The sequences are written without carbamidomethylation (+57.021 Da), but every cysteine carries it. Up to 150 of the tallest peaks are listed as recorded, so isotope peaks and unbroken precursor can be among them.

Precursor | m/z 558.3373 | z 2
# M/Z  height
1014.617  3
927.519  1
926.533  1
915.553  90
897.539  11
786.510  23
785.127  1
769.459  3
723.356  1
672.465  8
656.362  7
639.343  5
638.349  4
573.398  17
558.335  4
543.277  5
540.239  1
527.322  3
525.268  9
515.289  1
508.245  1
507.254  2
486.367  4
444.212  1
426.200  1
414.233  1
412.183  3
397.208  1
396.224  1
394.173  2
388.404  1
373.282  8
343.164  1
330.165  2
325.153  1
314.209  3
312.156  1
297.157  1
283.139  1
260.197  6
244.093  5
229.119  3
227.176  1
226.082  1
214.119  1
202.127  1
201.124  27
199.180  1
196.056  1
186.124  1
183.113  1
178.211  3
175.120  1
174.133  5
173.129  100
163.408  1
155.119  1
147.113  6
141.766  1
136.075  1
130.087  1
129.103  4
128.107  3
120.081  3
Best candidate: TVENVSLLIK
Est. probability: 0.99
Monoisotopic mass: 1114.6598 Da | Mass error: +0.2 ppm | Precursor neutral mass: 1114.660 Da
Ion assignments: 129.103: y1-H2O; 130.087: y1-NH3; 147.113: y1; 173.129: a2; 174.133: a2 M+1; 183.113: b2-H2O; 186.124: internal-NV-CO; 199.180: internal-LL-CO; 201.124: b2; 202.127: b2 M+1; 214.119: internal-NV; 226.082: internal-EN-H2O; 227.176: internal-LL; 229.119: internal-VE; 244.093: internal-EN; 260.197: y2; 312.156: b3-H2O; 314.209: internal-SLL; 325.153: internal-VEN-H2O; 330.165: b3; 343.164: internal-VEN; 373.282: y3; 414.233: internal-NVSL; 426.200: b4-H2O; 444.212: b4; 486.367: y4; 525.268: b5-H2O; 543.277: b5; 558.335: p++; 573.398: y5; 672.465: y6; 786.510: y7; 897.539: y8-H2O; 915.553: y8; 1014.617: y9

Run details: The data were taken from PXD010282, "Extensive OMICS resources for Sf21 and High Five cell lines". Species listed for the study: Spodoptera frugiperda and Trichoplusia ni. Conditions of this sample: strain: High Five; material: cells; extract: tryptic peptides, high pH reversed-phase prefractionated; method: MaxQuant Andromeda peak list, HCD FTMS. The proteins were cleaved with trypsin. Multiply charged fragments may be listed at their singly charged m/z, since the data were charge-deconvoluted.